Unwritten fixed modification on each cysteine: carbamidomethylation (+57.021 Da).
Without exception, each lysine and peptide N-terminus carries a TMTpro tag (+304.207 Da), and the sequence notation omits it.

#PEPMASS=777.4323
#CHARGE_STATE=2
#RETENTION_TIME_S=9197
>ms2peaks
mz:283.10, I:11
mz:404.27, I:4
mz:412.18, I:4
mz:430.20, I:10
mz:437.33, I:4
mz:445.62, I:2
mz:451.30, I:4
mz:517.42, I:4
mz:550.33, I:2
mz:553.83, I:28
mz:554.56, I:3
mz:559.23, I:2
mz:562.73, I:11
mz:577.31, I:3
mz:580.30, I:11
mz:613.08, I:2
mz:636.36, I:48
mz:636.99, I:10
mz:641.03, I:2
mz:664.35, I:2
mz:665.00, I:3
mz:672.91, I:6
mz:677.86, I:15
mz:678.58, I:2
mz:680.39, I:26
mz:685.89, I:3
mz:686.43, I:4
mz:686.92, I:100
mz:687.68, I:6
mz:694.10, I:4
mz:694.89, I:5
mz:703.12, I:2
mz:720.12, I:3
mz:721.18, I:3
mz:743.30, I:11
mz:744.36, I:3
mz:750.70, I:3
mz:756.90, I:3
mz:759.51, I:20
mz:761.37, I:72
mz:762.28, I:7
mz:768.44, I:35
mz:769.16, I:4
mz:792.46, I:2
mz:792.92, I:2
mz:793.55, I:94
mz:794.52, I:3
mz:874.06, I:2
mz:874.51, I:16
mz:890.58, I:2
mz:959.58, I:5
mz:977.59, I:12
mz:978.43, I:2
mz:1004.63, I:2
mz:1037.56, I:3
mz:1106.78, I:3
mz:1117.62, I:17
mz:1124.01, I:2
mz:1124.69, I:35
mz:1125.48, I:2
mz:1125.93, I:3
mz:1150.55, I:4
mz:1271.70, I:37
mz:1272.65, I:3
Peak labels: 283.10 y2, 430.20 y3, 577.31 y4, 664.35 y5, 761.37 y6, 874.51 y7, 1037.56 y8, 1150.55 y9, 404.27 b1, 517.42 b2, 680.39 b3, 793.55 b4, 890.58 b5, 977.59 b6, 1124.69 b7, 1271.70 b8, 412.18 y3-H2O, 559.23 y4-H2O, 743.30 y6-H2O, 959.58 b6-H2O, 1106.78 b7-H2O, 768.44 p-H2O++, 744.36 y6-H2O iso1, 762.28 y6 iso1, 794.52 b4 iso1, 978.43 b6 iso1, 1272.65 b8 iso1
Possible sequences:
#1 VLYLPSFFTY, probability 0.99
Molecular formula: C73[13C]7H113N11[15N]2O18
Monoisotopic mass: 1552.8502 Da
Precursor error: -0.1 ppm
Protein: Mitochondrial carrier homolog 1 (Mtch1, Q791T5)
Observed mass: 1552.850 Da
Peptide ends: one end was not made by the enzyme

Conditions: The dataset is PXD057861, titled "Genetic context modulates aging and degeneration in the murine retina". Biological source: Mus musculus. Sample details: material: retina; mixed conditions: nine mouse strains at 4, 12 and 18 months, both sexes, plus pooled carrier channel. Cleavage enzyme: trypsin. The spectra come from Orbitrap Eclipse, and fragmentation was by CID. Fragment masses are of low resolution, good to about 0.5 m/z.